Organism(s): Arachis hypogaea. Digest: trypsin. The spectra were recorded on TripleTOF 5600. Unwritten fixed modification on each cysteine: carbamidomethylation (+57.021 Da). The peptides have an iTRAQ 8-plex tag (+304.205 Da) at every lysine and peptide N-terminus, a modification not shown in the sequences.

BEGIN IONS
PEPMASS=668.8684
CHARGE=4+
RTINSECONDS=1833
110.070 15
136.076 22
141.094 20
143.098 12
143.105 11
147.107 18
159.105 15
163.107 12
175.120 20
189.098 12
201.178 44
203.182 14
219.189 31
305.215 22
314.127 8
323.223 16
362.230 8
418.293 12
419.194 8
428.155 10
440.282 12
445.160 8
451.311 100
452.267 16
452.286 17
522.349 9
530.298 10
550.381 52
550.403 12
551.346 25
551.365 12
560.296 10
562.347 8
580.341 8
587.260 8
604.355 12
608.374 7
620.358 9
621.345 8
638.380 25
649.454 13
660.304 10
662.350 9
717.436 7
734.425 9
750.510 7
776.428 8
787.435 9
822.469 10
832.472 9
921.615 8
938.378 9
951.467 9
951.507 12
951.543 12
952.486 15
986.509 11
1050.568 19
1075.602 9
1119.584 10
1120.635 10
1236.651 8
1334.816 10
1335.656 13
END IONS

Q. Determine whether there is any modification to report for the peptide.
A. None to report.

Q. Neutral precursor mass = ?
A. The m/z less the proton mass (1.00728), all multiplied by 4, is 2671.444 Da.

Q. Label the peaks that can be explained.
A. {"451.311": "y1", "452.286": "b1", "550.381": "y2", "551.346": "b2", "638.380": "b3", "649.454": "y3", "717.436": "b4-H2O", "750.510": "y4", "822.469": "b5", "951.507": "b6", "1050.568": "b7", "1075.602": "y8-H2O", "1119.584": "b8-H2O"}

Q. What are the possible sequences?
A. FVSPSEVSVETLDGGNTVVK (99%)

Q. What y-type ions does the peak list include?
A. y1, y2, y3 and y4.

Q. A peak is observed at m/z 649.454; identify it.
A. The peak at m/z 649.454 is assigned to y3, which represents the last 3 residues (VVK), charge 1+.

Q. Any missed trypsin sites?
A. No missed sites.

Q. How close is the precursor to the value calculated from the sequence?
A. We calculate m/z 668.8705, so the error is -3.2 ppm.